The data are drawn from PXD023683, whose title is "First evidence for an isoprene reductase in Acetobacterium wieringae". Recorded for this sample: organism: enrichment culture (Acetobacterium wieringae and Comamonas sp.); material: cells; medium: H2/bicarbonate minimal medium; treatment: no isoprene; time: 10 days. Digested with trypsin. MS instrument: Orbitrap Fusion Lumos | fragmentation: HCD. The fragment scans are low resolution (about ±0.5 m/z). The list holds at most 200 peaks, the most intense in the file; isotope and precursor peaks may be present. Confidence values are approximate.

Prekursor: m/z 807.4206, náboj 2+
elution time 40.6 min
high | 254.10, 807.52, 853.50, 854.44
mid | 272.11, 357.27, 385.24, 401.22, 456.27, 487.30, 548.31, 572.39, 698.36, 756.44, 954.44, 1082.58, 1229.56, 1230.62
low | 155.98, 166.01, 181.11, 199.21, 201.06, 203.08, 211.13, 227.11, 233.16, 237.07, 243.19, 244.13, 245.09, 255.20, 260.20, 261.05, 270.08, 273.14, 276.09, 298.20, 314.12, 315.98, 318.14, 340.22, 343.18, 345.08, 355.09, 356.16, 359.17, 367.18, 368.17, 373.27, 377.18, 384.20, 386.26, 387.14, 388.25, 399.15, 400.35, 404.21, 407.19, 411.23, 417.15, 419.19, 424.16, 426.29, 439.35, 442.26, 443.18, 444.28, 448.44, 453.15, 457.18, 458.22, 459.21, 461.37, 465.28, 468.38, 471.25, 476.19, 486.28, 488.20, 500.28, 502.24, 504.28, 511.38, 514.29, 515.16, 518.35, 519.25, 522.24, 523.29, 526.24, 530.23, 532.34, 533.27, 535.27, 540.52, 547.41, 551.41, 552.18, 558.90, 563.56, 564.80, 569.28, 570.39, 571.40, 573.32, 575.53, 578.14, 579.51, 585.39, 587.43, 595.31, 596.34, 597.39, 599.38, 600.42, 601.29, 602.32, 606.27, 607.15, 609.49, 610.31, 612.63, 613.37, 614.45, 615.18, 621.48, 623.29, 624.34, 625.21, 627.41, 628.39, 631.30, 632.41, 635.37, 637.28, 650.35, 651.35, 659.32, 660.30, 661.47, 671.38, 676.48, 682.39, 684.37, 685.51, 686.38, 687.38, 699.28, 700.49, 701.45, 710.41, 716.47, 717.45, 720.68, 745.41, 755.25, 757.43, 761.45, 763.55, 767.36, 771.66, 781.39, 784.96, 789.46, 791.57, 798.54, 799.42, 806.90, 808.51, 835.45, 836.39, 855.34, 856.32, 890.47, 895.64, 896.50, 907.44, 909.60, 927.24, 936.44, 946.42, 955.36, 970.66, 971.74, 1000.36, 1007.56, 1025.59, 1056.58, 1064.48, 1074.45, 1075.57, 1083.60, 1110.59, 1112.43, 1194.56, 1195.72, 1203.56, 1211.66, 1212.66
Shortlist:
  ASLIFGATPPGDFLAH (99%)
Chemical formula: C76H112N18O21; Theoretical neutral mass: 1612.8249 Da; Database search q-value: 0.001; Cleavage: one end was not made by the enzyme; Residues whose order the peaks leave open: A1-L3, G11-D12, A15-H16
Ion assignments: y2 (227.11), b3-H2O (254.10), b3 (272.11), y3 (340.22), a4 (357.27), b4-H2O (367.18), b4 (385.24), y4 (487.30), y4 M+1 (488.20), b5-H2O (514.29), b5 (532.34), b6-H2O (571.40), a7 (632.41), y6 (659.32), y7 (756.44), y7 M+1 (757.43), b8 (761.45), y8-H2O (835.45), y8 (853.50), y8 M+1 (854.44), y9-H2O (936.44), y9 (954.44), y9 M+1 (955.36), y10-H2O (1007.56), y10 (1025.59), y11 (1082.58), y11 M+1 (1083.60), y12-H2O (1211.66), y12-H2O M+1 (1212.66), y12 (1229.56), y12 M+1 (1230.62)